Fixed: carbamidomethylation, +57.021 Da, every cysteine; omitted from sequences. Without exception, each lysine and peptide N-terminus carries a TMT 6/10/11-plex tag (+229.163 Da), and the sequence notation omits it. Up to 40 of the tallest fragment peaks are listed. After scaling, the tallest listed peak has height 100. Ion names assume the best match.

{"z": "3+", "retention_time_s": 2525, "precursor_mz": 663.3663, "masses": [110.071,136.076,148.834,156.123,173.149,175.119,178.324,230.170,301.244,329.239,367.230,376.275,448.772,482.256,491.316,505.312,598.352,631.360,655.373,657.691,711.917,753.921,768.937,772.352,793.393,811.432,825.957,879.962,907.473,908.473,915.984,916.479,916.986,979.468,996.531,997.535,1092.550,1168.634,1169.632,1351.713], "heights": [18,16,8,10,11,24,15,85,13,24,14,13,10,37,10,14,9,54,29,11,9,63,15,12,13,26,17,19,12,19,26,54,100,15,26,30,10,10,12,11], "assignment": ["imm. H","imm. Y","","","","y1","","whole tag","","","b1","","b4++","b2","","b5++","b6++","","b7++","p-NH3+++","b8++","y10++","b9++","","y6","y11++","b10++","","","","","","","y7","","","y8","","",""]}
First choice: HDGKLWNLNNYR, almost certain, 99%
Mods: only the fixed ones; Elemental formula: C84[13C]8H140N24[15N]2O23; Share of listed intensity explained: 47%; Backbone bonds with an ion: 10 of 11; Protein: Pre-mRNA-processing-splicing factor 8 (PRPF8, Q6P2Q9); Location: 1460-1471; Species: Homo sapiens; Observed mass: 1987.077 Da

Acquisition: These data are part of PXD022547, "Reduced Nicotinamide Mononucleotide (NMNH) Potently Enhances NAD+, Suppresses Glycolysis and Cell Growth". Organism of origin: Homo sapiens. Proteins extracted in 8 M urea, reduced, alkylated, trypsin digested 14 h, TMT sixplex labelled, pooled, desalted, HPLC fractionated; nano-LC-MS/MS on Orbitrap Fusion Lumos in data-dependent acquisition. Recorded for this sample: material: cultured cells. Digestion: trypsin. Instrument: Orbitrap Fusion Lumos (fragmentation by HCD).